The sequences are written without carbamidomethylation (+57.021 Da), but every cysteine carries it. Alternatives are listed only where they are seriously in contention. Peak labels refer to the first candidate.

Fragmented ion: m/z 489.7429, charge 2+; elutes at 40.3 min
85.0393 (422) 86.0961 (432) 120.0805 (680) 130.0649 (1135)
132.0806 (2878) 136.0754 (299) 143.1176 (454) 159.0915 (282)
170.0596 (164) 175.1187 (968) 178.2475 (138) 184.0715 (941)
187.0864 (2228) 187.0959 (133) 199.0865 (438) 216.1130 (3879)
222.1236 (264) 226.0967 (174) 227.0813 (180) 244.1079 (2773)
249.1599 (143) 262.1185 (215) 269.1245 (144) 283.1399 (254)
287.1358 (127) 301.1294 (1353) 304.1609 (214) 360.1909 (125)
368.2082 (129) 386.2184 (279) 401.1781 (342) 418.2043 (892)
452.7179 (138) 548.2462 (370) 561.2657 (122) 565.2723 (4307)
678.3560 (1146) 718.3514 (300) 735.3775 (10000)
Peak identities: [(175.1187, "y1"), (304.1609, "y2"), (418.2043, "y3"), (565.2723, "y4"), (283.1399, "y4++"), (678.3560, "y5"), (735.3775, "y6"), (244.1079, "b2"), (301.1294, "b3"), (287.1358, "y2-NH3"), (401.1781, "y3-NH3"), (548.2462, "y4-NH3"), (718.3514, "y6-NH3"), (452.7179, "y7-NH3++"), (226.0967, "b2-H2O"), (216.1130, "a2"), (262.1185, "int(FN)"), (86.0961, "imm. L/I"), (120.0805, "imm. F"), (159.0915, "imm. W")]
Top hit: GWGIFNER
Conf.: 99%
Lower-ranked matches: none found
Elemental formula: C45H63N13O12
Calculated monoisotopic mass: 977.4719 Da
Precursor mass error: -0.7 ppm
Bond coverage: 6 of 7
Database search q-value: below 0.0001
Order not fixed by the main ion series: G1-W2

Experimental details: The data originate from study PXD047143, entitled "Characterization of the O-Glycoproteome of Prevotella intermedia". The sample is from Prevotella intermedia ATCC 25611 = DSM 20706. Recorded for this sample: strain: ATCC 25611. Proteins were subjected to digestion with trypsin. Acquired on Orbitrap Fusion Lumos.